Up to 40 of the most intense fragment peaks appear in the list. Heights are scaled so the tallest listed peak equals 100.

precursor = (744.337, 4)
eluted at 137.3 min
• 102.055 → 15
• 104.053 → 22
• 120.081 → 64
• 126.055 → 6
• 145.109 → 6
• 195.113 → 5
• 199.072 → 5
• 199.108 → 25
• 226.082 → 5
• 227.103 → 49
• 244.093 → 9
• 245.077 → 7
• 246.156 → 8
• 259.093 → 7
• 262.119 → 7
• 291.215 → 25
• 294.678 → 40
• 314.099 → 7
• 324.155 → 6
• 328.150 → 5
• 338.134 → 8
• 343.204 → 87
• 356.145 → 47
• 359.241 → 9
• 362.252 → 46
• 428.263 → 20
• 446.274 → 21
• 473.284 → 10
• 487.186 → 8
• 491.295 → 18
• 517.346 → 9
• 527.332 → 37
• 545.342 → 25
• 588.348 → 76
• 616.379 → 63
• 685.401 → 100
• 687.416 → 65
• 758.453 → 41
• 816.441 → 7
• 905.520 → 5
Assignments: 291.215 [y1] | 362.252 [y2] | 491.295 [y3] | 588.348 [y4] | 294.678 [y4^2+] | 685.401 [y5] | 343.204 [y5^2+] | 816.441 [y6] | 246.156 [b1] | 359.241 [b2] | 446.274 [b3] | 545.342 [b4] | 616.379 [b5] | 687.416 [b6] | 758.453 [b7] | 905.520 [b8] | 473.284 [y3-H2O] | 428.263 [b3-H2O] | 527.332 [b4-H2O] | 517.346 [a4] | 195.113 [internal PP] | 199.108 [internal EP-CO] | 226.082 [internal NE-H2O] | 227.103 [internal EP] | 244.093 [internal NE] | 245.077 [internal ED] | 259.093 [internal EE] | 262.119 [internal FN] | 324.155 [internal PPE] | 338.134 [internal EPE-H2O] | 356.145 [internal EPE] | 487.186 [internal PEEM] | 102.055 [immonium E] | 104.053 [immonium M] | 120.081 [immonium F] | 145.109 [intact tag]
Proposed sequence: (+144.10)-TLSVAAAFNEDEDS(+79.97)EPEEMPPEAK(+144.10)
Confidence: secure
Modified residues: an iTRAQ 4-plex tag on the N-terminus, phosphorylation on S14 and an iTRAQ 4-plex tag on K24
Theoretical neutral mass: 2973.3082 Da
Share of listed intensity explained: 98%
Source protein: PEST proteolytic signal-containing nuclear protein (Pcnp, Q6P8I4)
Protein positions: 106-129

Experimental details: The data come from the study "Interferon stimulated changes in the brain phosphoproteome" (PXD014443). The sample was sourced from Mus musculus. Recorded for this sample: material: primary astrocytes; extract: singly phosphorylated peptides; fraction: 2. Protein cleavage by trypsin. Instrument = Q Exactive.